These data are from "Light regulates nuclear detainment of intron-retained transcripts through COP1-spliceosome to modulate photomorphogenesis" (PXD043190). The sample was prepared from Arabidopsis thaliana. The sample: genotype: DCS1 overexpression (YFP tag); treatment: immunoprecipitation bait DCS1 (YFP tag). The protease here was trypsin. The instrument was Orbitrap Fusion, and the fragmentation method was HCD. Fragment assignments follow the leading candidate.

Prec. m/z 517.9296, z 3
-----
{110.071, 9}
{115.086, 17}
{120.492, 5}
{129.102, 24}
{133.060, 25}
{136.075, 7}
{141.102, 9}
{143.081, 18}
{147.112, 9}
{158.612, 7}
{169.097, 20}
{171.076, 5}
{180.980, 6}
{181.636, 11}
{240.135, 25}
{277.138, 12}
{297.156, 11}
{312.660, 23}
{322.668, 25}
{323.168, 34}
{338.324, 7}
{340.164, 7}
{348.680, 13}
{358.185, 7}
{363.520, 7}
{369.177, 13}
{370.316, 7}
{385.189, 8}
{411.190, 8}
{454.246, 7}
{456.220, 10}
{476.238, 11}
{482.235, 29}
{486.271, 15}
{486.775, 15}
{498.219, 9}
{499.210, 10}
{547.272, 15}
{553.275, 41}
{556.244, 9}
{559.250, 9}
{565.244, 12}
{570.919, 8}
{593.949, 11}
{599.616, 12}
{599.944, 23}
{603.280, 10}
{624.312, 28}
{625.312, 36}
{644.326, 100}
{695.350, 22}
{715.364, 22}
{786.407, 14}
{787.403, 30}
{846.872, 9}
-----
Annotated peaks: y1 +K = 147.112, y4 +AEE = 476.238, y5 +A = 547.272, y6 +P = 644.326, y6²⁺ = 322.668, y7 +A = 715.364, y7²⁺ = 358.185, y8 +A = 786.407, b2 +AA = 143.081, b3 +P = 240.135, b8 = 553.275, b9 +A = 624.312, b10 +A = 695.350, y1-H2O = 129.102, y8-NH3²⁺ = 385.189, a2 = 115.086, internal AP-CO = 141.102, internal AP = 169.097, internal PAAG = 297.156, internal PAAE = 369.177, internal PAAEE = 498.219
Sequence: AAPAAGGGAAAAAPAAEEK, very high, 99%
Modified residues: none; Molecular formula: C65H106N20O24; Bond coverage: 11 of 18; Order not fixed by the main ion series: A4-G8, A16-E18